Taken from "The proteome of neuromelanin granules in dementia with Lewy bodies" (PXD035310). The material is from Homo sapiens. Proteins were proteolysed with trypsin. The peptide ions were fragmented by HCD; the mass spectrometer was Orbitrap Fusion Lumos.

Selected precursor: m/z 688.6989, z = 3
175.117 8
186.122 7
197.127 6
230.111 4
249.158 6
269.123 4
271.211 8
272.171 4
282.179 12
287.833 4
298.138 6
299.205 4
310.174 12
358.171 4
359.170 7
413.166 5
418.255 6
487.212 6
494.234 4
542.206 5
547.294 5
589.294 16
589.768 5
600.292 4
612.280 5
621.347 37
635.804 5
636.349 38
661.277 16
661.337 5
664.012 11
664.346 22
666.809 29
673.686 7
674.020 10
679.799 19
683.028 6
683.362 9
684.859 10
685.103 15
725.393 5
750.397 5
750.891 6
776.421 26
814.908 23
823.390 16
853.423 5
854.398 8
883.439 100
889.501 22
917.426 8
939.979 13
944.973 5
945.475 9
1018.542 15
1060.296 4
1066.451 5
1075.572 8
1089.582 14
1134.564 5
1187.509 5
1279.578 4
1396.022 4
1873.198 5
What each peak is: {"175.117": "y1 +R", "621.347": "y10 2+", "814.908": "y13 2+ +EEE", "883.439": "y14 2+ +H", "589.294": "y14 3+", "939.979": "y15 2+ +I", "186.122": "b1 +(cam)-K", "299.205": "b2 +I", "823.390": "b6", "853.423": "b13 2+", "945.475": "b15 2+ +LA", "282.179": "b2-NH3", "418.255": "b3-H2O", "547.294": "b4-H2O", "271.211": "a2"}
Possible identities:
1. (cam)-KIHEEEVRELQEQLAR, probability 20%
2. K(cam)IHEEEVRELQEQLAR, probability 20%
Same sequence; the site is what is uncertain.
Observed mass: 2063.075 Da